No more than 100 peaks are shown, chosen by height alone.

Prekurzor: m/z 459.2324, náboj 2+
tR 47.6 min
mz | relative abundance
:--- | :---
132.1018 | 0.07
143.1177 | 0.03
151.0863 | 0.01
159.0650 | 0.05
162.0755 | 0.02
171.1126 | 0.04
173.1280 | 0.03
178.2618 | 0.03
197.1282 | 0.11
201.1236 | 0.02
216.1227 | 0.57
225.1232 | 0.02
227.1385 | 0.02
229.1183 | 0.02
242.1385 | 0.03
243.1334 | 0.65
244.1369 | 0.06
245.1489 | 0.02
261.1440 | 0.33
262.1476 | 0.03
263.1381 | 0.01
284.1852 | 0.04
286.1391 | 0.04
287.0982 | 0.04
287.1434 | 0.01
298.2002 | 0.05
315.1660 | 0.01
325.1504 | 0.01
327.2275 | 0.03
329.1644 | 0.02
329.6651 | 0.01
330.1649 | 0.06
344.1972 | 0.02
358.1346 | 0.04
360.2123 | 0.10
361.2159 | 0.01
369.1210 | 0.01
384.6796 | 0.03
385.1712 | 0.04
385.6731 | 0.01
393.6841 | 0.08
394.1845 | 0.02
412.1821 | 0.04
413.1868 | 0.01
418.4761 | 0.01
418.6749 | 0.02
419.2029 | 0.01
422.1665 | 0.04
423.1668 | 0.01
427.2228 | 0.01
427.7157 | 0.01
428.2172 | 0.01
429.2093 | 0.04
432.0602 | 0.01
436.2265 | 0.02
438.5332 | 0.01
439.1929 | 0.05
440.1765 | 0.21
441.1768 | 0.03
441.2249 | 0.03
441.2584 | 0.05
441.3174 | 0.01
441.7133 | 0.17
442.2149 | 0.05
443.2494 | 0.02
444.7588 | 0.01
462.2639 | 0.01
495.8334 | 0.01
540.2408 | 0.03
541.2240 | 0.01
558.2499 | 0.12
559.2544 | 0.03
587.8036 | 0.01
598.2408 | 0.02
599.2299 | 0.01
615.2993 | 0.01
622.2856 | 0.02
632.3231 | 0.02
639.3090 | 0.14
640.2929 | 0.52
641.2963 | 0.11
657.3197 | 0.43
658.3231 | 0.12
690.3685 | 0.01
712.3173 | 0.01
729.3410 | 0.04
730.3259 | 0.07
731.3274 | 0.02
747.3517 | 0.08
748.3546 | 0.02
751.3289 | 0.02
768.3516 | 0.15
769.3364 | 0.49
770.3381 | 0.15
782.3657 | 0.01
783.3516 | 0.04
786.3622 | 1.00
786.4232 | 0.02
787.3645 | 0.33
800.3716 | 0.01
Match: AVDGNTVEL [99%]
Modified residues: none
Precursor error: +0.1 ppm
Bonds covered: 5 of 8
Protein: Heterogeneous nuclear ribonucleoprotein A0 (HNRNPA0, Q13151)
Protein positions: 71-79
Taxon: Homo sapiens
Stretches of unproven order: A1-V2, G4-T6
Annotated peaks:
y1 132.1018
a2 143.1177
b2 171.1126
internal-TV-28 173.1280
internal-TV 201.1236
internal-VE 229.1183
y2-18 243.1334
y2-18 isotope 244.1369
y2 261.1440
y2 isotope 262.1476
b3 286.1391
internal-DGN 287.0982
b3 isotope 287.1434
internal-NTV 315.1660
b4-18 325.1504
internal-TVE 330.1649
y3 360.2123
y3 isotope 361.2159
b5-18 439.1929
b5-17 440.1765
b5-17 isotope 441.1768
y4-18 443.2494
b6-18 540.2408
b6-17 541.2240
b6 558.2499
b6 isotope 559.2544
y6-17 615.2993
y6 632.3231
b7-18 639.3090
b7-17 640.2929
b7-17 isotope 641.2963
b7 657.3197
b7 isotope 658.3231
y7-18 729.3410
y7-17 730.3259
y7-17 isotope 731.3274
y7 747.3517
y7 isotope 748.3546
b8-18 768.3516
b8-17 769.3364
b8-17 isotope 770.3381
b8 786.3622
b8 isotope 787.3645

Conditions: The sample was sourced from Homo sapiens. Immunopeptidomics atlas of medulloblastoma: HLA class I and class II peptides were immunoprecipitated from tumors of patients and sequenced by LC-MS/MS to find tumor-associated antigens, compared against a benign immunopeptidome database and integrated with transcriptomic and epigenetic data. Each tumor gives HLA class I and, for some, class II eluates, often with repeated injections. Sample conditions: material: brain tumor tissue; clinical group: medulloblastoma; extract: HLA class I immunoprecipitation (W6/32). The peptides were analyzed without enzymatic digestion. Spectra from Orbitrap Fusion Lumos, fragmentation method CID.